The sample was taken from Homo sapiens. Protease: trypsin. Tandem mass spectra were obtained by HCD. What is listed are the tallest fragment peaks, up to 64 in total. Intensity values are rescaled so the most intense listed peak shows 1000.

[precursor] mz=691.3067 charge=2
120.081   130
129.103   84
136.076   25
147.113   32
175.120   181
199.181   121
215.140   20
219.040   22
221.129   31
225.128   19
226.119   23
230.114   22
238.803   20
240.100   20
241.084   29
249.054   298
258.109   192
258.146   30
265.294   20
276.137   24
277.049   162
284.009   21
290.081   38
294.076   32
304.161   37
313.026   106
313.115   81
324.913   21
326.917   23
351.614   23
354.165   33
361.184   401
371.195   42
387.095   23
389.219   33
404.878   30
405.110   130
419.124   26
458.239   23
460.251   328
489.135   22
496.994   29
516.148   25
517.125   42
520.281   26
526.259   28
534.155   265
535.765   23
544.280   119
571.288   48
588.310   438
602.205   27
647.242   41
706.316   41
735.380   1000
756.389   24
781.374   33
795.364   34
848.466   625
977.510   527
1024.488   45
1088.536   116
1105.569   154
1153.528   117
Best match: DC[Carbamidomethyl]Q[Deamidated]ELFQVGER - 99%
Elemental formula: C57H88N16O22S
Monoisotopic mass: 1380.5980 Da
Precursor mass error: +0.6 ppm
Matched intensity: 66%
Backbone bonds with an ion: 8 of 10
Residues the ladder does not order: D1-Q3
What each peak is:
120.081   130 "F immonium"
129.103   84 "n/a"
136.076   25 "n/a"
147.113   32 "n/a"
175.120   181 "y1"
199.181   121 "n/a"
215.140   20 "n/a"
219.040   22 "n/a"
221.129   31 "n/a"
225.128   19 "n/a"
226.119   23 "n/a"
230.114   22 "n/a"
238.803   20 "n/a"
240.100   20 "n/a"
241.084   29 "n/a"
249.054   298 "n/a"
258.109   192 "n/a"
258.146   30 "n/a"
265.294   20 "n/a"
276.137   24 "int. FQ"
277.049   162 "n/a"
284.009   21 "n/a"
290.081   38 "int. C[Carbamidomethyl]Q[Deamidated]"
294.076   32 "n/a"
304.161   37 "y2"
313.026   106 "n/a"
313.115   81 "n/a"
324.913   21 "n/a"
326.917   23 "n/a"
351.614   23 "n/a"
354.165   33 "n/a"
361.184   401 "y3"
371.195   42 "n/a"
387.095   23 "b3-H2O"
389.219   33 "int. LFQ"
404.878   30 "n/a"
405.110   130 "b3"
419.124   26 "int. C[Carbamidomethyl]Q[Deamidated]E"
458.239   23 "n/a"
460.251   328 "y4"
489.135   22 "n/a"
496.994   29 "n/a"
516.148   25 "b4-H2O"
517.125   42 "b4-NH3"
520.281   26 "n/a"
526.259   28 "n/a"
534.155   265 "b4"
535.765   23 "n/a"
544.280   119 "n/a"
571.288   48 "y5-NH3"
588.310   438 "y5"
602.205   27 "n/a"
647.242   41 "b5"
706.316   41 "n/a"
735.380   1000 "y6"
756.389   24 "n/a"
781.374   33 "n/a"
795.364   34 "n/a"
848.466   625 "y7"
977.510   527 "y8"
1024.488   45 "n/a"
1088.536   116 "y9-H2O"
1105.569   154 "n/a"
1153.528   117 "n/a"